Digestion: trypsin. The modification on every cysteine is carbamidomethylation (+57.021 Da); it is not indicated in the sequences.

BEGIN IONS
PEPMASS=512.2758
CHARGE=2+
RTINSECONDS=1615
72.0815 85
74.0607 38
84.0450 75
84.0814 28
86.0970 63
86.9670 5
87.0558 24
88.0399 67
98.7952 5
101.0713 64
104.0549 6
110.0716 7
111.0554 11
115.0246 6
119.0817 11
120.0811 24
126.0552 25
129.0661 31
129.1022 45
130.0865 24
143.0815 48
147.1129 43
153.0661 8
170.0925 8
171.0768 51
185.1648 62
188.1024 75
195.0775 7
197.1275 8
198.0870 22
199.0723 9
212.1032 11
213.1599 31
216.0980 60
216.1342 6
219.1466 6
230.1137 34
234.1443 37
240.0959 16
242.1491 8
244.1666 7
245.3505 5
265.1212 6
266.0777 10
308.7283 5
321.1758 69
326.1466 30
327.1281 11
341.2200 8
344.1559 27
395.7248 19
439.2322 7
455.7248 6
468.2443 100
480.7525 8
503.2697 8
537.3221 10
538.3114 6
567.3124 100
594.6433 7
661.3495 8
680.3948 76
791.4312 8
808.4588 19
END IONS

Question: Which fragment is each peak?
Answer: 147.1129 -> y1 +K; 234.1443 -> y2 +S; 321.1758 -> y3 +S; 468.2443 -> y4 +F; 567.3124 -> y5 +V; 680.3948 -> y6 +I; 808.4588 -> y7 +Q; 216.0980 -> b2 +NT; 344.1559 -> b3 +Q; 129.1022 -> y1-H2O; 130.0865 -> y1-NH3; 216.1342 -> y2-H2O; 791.4312 -> y7-NH3; 395.7248 -> y7-H2O++; 198.0870 -> b2-H2O; 199.0723 -> b2-NH3; 326.1466 -> b3-H2O; 327.1281 -> b3-NH3; 439.2322 -> b4-H2O; 87.0558 -> a1; 188.1024 -> a2; 503.2697 -> prec-H2O++; 185.1648 -> internal-IV-CO; 212.1032 -> internal-TQ-H2O; 213.1599 -> internal-IV; 230.1137 -> internal-TQ; 242.1491 -> internal-QI; 341.2200 -> internal-QIV; 72.0815 -> imm V; 74.0607 -> imm T; 84.0450 -> imm Q-NH3; 84.0814 -> imm K-NH3; 86.0970 -> imm L/I; 101.0713 -> imm Q; 120.0811 -> imm F

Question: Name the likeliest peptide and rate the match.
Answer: NTQIVFSSK, probability 99%

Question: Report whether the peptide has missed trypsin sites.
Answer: The peptide contains none.